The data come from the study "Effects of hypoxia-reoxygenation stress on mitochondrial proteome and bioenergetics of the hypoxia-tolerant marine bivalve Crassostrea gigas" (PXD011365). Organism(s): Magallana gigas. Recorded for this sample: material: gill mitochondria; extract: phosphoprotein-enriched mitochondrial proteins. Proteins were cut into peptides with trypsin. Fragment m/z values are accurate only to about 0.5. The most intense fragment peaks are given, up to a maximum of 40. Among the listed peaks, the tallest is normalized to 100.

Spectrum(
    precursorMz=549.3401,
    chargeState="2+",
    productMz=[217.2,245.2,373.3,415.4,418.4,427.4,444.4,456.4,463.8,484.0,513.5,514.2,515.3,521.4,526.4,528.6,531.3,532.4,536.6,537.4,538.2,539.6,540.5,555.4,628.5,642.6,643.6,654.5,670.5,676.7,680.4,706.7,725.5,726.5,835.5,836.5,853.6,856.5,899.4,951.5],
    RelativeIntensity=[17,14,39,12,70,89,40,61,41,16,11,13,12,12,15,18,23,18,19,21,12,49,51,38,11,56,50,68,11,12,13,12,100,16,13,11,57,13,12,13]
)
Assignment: MLQAVVPVLK, firm
Mods: none
Elemental formula: C51H92N12O12S
Calculated mass: 1096.6678 Da
Share of listed intensity explained: 58%
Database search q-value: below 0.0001
Protein: Importin subunit alpha (CGI_10013833, K1Q8K2)
Position in protein: 420-429
Organism: Magallana gigas
Neutral mass: 1096.666 Da
Stretches of unproven order: P7-L9
Explained peaks: 725.5 = y7, 427.4 = y8++, 654.5 = y6, 456.4 = y4, 853.6 = y8, 642.6 = b6, 540.5 = p-H2O++, 444.4 = b4, 373.3 = b3, 555.4 = y5, 217.2 = a2, 484.0 = y9++, 726.5 = y7 iso1, 526.4 = b5-NH3, 245.2 = b2, 951.5 = b9